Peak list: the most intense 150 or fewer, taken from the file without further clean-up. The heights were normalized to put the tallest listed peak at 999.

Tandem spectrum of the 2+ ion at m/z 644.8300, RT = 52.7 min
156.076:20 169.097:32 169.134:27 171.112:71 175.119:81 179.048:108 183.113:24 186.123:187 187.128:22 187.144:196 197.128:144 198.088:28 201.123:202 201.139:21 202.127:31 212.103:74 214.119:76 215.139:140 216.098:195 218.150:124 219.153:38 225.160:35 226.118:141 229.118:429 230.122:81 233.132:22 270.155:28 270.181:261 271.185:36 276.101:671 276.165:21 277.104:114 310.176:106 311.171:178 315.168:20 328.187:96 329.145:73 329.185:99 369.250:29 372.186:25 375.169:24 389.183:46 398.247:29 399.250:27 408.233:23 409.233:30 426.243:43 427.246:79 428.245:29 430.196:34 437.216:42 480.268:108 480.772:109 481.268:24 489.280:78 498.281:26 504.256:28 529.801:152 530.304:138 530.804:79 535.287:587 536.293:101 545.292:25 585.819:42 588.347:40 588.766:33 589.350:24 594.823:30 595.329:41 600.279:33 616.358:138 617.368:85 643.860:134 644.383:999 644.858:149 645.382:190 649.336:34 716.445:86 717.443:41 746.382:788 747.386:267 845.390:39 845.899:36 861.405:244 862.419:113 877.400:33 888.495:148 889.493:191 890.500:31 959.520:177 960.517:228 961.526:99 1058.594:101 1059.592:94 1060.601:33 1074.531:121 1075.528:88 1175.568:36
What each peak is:
746.382,y6
535.287,y4
747.386,y6 M+1
861.405,y7
187.144,a2
311.171,b3-H2O
197.128,b2-H2O
215.139,b2
310.176,y2
536.293,y4 M+1
329.185,b3
329.145,internal NVD
389.183,internal PQY
437.216,internal PNPQ
1175.568,y10
430.196,internal TNVD
649.336,y5
600.279,internal PNPQY
315.168,internal TNV
Plausible peptides:
- ITNVDPNPQYK [high, 99%]
Mods: none; Formula: C57H89N15O19; Calculated mass: 1287.6459 Da; Error: -0.4 ppm; Backbone bonds with an ion: 8 of 10; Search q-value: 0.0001; Protein match: Band 7 domain-containing protein (PA1791, Q9I2V1); Species: Pseudomonas aeruginosa
Probably co-isolated: VEVAGDKVNVTR, 2+, precursor 643.86. Ions: y1 175.119, b2 229.118, y2 276.165, b3 328.187, y4 489.280, y5 588.347, y6 716.445, y8 888.495, y9 959.520, y10 1058.594

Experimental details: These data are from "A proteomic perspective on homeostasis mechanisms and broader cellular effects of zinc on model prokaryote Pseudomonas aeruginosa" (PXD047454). Species: Pseudomonas aeruginosa PAO1. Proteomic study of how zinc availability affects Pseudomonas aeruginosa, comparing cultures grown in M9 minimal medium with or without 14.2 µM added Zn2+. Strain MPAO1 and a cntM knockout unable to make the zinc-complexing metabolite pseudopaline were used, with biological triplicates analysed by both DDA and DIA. Cell pellets lysed in HEPES/SDS, benzonase, DTT/iodoacetamide, magnetic bead (SP3-like) clean-up, trypsin digestion; C18 nanoLC 240-min gradient on Q Exactive, DDA top10 and DIA 24 m/z windows. Recorded for this sample: material: cells; medium: M9 minimal medium; time: 16 h (mid-log phase). The protein sample was treated with trypsin for digestion. For these measurements the instrument was Q Exactive.